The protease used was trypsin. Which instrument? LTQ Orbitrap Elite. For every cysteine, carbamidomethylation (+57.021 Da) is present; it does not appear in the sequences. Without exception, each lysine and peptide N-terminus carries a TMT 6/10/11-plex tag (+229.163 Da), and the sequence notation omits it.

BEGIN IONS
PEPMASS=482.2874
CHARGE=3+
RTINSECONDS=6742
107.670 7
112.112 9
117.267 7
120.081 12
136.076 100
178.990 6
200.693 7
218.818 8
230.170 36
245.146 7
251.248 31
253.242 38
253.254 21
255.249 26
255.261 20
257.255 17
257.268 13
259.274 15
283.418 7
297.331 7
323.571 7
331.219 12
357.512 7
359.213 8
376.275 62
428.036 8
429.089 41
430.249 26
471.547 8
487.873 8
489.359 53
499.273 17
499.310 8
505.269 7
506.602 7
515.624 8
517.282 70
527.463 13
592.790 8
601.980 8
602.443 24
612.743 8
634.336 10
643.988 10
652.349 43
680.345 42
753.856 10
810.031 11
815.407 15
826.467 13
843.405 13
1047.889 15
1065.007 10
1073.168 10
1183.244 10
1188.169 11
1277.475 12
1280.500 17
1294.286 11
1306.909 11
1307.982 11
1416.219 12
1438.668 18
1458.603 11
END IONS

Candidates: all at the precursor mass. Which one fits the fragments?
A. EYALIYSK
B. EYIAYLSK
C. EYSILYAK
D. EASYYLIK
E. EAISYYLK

D - EASYYLIK.

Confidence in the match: 99%
Annotated peaks: 136.076 (Imm-Y), 517.282 (b3), 376.275 (y1), 489.359 (y2), 652.349 (a4), 680.345 (b4), 230.170 (intact tag), 430.249 (b2), 602.443 (y3), 499.273 (b3-H2O), 815.407 (a5), 843.405 (b5), 331.219 (a1), 359.213 (b1)